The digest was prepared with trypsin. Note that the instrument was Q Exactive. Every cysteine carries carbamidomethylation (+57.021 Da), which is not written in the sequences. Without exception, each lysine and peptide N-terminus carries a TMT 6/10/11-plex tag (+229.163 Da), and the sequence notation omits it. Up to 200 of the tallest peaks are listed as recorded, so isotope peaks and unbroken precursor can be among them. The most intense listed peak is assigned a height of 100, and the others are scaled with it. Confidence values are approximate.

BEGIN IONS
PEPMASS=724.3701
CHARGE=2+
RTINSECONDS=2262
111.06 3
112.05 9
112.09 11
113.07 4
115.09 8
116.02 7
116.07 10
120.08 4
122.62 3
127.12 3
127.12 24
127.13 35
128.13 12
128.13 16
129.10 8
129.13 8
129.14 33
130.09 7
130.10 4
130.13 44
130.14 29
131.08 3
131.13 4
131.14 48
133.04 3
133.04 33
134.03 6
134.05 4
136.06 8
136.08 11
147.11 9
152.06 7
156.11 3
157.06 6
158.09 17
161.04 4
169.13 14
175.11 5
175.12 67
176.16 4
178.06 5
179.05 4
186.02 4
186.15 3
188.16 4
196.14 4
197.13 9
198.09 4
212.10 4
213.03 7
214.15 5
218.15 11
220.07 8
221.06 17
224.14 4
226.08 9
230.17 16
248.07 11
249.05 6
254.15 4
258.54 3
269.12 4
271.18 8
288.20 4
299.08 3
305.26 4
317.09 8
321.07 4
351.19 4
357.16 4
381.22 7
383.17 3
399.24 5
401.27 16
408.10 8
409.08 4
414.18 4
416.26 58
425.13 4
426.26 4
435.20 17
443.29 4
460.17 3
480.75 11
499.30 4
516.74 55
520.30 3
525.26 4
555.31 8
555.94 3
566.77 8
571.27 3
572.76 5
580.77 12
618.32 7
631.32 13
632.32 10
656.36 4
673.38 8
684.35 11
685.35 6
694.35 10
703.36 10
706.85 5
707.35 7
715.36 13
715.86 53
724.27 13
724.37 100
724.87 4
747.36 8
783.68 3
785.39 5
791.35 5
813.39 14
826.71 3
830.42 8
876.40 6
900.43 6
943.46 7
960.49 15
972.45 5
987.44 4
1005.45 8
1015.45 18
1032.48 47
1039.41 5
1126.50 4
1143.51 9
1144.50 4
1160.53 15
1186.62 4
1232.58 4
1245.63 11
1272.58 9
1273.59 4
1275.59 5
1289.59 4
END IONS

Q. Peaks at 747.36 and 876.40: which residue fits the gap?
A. gap=129.04; residue=glutamate (E); residue mass=129.04

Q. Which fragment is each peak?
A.
y1 175.12
y2 288.20
y3 416.26
y5 618.32
y6 747.36
y7 876.40
y8 1005.45
b2 443.29
b5 830.42
b7 1032.48
b7^2+ 516.74
b8 1160.53
b8^2+ 580.77
y1-17 158.09
y2-17 271.18
y3-17 399.24
y8-18 987.44
y9-17^2+ 572.76
b2-17 426.26
b3-17 555.31
b4-17 684.35
b5-17 813.39
b6-17 900.43
b7-17 1015.45
b8-17 1143.51
precursor-18^2+ 715.36
precursor-17^2+ 715.86
precursor^2+ 724.37
int(ESDQ) 460.17
Imm-R-17 112.09
whole tag 230.17
reporter ion 127.12
reporter ion 127.12
reporter ion 127.13
reporter ion 128.13
reporter ion 128.13
reporter ion 129.13
reporter ion 129.14
reporter ion 130.13
reporter ion 130.14
reporter ion 131.13
reporter ion 131.14
b4-17 13C 685.35
precursor^2+ 13C 724.87
b8-17 13C 1144.50

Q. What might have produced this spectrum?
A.
1) GREEESDQIR 0.99